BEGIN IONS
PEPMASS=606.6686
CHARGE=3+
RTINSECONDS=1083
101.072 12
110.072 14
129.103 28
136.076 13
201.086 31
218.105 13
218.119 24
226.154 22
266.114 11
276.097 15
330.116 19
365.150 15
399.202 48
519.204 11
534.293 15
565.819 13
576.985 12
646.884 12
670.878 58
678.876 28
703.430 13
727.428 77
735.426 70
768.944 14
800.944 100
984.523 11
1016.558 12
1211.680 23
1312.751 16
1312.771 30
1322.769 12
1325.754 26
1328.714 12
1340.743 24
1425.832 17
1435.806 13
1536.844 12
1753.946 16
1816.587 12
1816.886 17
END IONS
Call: KPVSKMRMATPLLM[Oxidation]QA
Estimated probability: 90%
Lower-ranked matches: none
Modified residues: oxidation on M14; Monoisotopic mass: 1816.9726 Da; Intensity explained: 43%; Bonds covered: 5 of 15
Fragment matches: immonium Q = 101.07, y2-NH3 = 201.09, b2 = 226.15, y3 = 365.15, b10++ = 565.82, b12++ = 670.88, b13++ = 727.43, b14++ = 800.94, a12 = 1312.77, b12-H2O = 1322.77, b12 = 1340.74, b13-H2O = 1435.81

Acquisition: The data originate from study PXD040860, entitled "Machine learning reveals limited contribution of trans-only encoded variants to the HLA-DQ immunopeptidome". The sample originates from Homo sapiens. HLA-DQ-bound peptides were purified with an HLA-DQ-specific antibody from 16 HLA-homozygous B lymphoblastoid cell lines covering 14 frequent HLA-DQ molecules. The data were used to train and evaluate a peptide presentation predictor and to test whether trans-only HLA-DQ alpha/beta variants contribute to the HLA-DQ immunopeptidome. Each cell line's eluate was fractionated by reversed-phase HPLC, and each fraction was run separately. Sample conditions: run type: fraction series; strain: IHW09043; material: HLA-homozygous B lymphoblastoid cells; medium: RPMI with 15% fetal bovine serum and sodium pyruvate; extract: HLA-DQ-bound peptides (SPVL3 antibody affinity eluate); fraction: RP-HPLC fraction 22. No protease was used to prepare these peptides. Run on TripleTOF 5600.